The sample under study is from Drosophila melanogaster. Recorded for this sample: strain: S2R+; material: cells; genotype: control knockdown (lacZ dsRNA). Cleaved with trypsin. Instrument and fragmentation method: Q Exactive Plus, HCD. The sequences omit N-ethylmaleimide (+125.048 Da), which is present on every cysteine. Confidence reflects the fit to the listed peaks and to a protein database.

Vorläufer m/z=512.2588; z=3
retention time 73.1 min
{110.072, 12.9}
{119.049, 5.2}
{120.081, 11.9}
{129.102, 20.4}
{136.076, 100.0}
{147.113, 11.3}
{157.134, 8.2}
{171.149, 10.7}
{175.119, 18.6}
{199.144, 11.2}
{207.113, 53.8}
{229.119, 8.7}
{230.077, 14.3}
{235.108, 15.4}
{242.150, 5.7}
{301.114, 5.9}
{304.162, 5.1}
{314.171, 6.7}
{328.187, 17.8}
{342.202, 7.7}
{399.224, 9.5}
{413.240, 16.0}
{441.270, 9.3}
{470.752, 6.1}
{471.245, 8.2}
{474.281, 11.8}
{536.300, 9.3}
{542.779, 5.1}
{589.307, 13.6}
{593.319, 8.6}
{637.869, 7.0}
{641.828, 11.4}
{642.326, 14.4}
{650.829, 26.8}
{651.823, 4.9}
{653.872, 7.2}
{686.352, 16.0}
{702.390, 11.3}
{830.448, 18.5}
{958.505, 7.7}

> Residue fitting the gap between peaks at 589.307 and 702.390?
gap=113.083; residue=leucine or isoleucine (L/I); residue mass=113.084

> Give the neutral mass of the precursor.
First m/z − 1.00728, then × 3: 1533.755 Da.

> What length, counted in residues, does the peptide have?
A total of 13 residues.

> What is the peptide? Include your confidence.
YADNLQQLDNGKR
Confidence: firm

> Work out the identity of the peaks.
| m/z | ion |
|---|---|
| 136.076 | imm. Y |
| 207.113 | a2 |
| 650.829 | y11++ |
| 175.119 | y1 |
| 830.448 | y7 |
| 686.352 | y12++ |
| 235.108 | b2 |
| 642.326 | y11-NH3++ |
| 230.077 | int. DN |
| 589.307 | y5 |
| 474.281 | y4 |
| 641.828 | y11-H2O++ |
| 702.390 | y6 |
| 536.300 | y9++ |
| 229.119 | int. LD |
| 593.319 | y10++ |
| 471.245 | y8-NH3++ |
| 958.505 | y8 |
| 470.752 | y8-H2O++ |
| 301.114 | int. ADN |
| 242.150 | int. LQ |

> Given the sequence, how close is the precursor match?
The calculated value is m/z 512.2585, and the resulting error is +0.7 ppm.

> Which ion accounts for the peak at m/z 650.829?
Peak at m/z 650.829, assigned y11++: the last 11 residues (DNLQQLDNGKR), charge 2+.

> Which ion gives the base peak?
Peak m/z 136.076 -> imm. Y: the immonium ion of tyrosine.

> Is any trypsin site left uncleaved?
1 missed: after K12.